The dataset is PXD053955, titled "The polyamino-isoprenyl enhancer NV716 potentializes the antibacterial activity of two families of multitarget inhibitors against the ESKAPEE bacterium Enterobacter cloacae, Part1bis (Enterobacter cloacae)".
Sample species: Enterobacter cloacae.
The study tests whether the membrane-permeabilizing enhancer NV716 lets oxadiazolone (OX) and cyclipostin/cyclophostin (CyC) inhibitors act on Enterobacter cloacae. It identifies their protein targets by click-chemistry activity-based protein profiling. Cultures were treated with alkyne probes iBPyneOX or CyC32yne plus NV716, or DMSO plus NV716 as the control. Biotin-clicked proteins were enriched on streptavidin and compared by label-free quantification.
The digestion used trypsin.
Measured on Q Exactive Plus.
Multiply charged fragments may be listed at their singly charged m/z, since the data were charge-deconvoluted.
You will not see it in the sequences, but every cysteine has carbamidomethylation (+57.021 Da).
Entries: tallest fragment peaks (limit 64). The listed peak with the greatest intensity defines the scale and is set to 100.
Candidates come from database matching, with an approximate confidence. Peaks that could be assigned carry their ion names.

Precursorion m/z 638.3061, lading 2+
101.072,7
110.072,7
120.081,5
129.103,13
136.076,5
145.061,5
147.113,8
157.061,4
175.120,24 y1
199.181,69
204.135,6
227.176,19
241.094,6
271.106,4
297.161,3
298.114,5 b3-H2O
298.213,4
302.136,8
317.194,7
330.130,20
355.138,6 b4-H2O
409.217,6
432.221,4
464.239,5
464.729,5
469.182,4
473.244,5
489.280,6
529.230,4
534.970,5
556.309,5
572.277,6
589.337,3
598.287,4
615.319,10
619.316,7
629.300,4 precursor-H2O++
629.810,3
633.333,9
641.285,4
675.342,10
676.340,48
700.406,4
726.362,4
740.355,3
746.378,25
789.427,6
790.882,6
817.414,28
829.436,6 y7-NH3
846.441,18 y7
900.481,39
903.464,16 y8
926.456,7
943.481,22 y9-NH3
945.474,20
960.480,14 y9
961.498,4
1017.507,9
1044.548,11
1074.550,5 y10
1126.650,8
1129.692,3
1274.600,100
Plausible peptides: {"SNNGGAENIMLR": "high"}
Modifications: none; Chemical formula: C50H86N18O19S; Monoisotopic mass: 1274.6037 Da; Mass error: -4.8 ppm; Share of listed intensity explained: 16%; Bond coverage: 5 of 11; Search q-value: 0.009; Protein match: Uncharacterized protein (BFJ73_21165, A0A2S1LYY0); Position in protein: 60-71; Species: Enterobacter cloacae; Measured neutral mass: 1274.598 Da